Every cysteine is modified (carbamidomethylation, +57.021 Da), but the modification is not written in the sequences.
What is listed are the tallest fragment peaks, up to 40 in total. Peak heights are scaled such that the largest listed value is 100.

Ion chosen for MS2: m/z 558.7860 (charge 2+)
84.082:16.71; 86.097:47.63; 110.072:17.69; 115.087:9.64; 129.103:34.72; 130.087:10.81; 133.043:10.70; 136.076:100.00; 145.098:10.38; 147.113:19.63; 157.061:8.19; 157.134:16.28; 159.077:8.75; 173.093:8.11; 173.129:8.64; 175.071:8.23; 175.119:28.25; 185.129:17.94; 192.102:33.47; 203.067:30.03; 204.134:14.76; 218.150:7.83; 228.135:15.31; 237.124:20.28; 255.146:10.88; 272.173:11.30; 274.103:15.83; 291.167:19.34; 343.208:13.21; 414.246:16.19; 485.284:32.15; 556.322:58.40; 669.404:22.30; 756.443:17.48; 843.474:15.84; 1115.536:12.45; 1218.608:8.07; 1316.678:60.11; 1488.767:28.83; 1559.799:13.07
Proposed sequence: SDASSLAAAAPR
Match confidence: 0.99
Next best: none
Calculated mass: 1115.5571 Da | Precursor mass error: +0.3 ppm | Bond coverage: 10 of 11 | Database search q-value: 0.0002 | From protein: Eukaryotic translation initiation factor 3 subunit H (SMACR_03033, A0A8S8ZNR9) | Organism: Sordaria macrospora
Fragment annotation:
mz,ion
556.32,y6
86.10,imm L/I
485.28,y5
203.07,b2
175.12,y1
669.40,y7
756.44,y8
414.25,y4
843.47,y9
274.10,b3
343.21,y3
272.17,y2
255.15,y2-NH3
175.07,a2

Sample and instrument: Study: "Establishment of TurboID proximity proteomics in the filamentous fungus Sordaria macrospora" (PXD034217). The sample derives from Sordaria macrospora. Digestion protease: trypsin. Instrument for these spectra: Q Exactive HF. Fragment peaks have been charge-reduced to 1+ wherever their charge could be determined.